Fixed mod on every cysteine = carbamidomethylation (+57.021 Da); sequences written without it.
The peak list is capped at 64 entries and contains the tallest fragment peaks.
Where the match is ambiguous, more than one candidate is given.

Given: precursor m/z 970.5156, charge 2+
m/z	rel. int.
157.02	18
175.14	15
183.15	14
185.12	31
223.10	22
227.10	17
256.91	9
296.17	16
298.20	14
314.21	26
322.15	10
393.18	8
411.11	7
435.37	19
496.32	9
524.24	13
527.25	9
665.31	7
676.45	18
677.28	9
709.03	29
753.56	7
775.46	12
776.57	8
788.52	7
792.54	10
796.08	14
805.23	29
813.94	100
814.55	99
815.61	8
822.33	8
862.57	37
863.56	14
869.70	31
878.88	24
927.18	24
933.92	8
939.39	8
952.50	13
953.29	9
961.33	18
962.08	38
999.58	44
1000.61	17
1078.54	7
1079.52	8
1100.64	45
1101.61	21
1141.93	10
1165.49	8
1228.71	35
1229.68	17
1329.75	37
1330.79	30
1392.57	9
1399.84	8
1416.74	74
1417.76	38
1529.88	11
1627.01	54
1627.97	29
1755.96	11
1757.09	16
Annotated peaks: [(157.02, "a2 or y1-H2O"), (175.14, "y1"), (185.12, "b2"), (296.17, "b3-H2O"), (314.21, "b3"), (322.15, "y2"), (393.18, "b4-H2O"), (411.11, "b4"), (435.37, "y3"), (496.32, "a5"), (524.24, "b5"), (665.31, "y11 2+"), (676.45, "y5"), (677.28, "y5 iso1"), (709.03, "y12 2+"), (753.56, "b14 2+"), (775.46, "y6"), (813.94, "y14 2+"), (822.33, "b8-H2O"), (862.57, "y7"), (863.56, "y7 iso1"), (869.70, "y15-H2O 2+"), (927.18, "y16 2+"), (999.58, "y8"), (1000.61, "y8 iso1"), (1078.54, "b10"), (1100.64, "y9"), (1101.61, "y9 iso1"), (1165.49, "b11"), (1228.71, "y10"), (1229.68, "y10 iso1"), (1329.75, "y11"), (1330.79, "y11 iso1"), (1392.57, "b13"), (1399.84, "y12-NH3"), (1416.74, "y12"), (1417.76, "y12 iso1"), (1529.88, "y13"), (1627.01, "y14"), (1627.97, "y14 iso1"), (1755.96, "y15")]
Candidates, best first:
  SPEPISTQTHSVQILFR - confident, 99%
Modifications: none; Theoretical neutral mass: 1939.0163 Da; Backbone bonds with an ion: 16 of 16; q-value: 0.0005; Observed mass: 1939.017 Da; Stretches of unproven order: none

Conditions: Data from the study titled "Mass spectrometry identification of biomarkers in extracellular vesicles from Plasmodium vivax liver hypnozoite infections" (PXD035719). The protease used was trypsin. The mass spectrometer used was Orbitrap Fusion Lumos, with HCD as the fragmentation method. Fragment m/z values are accurate only to about 0.5.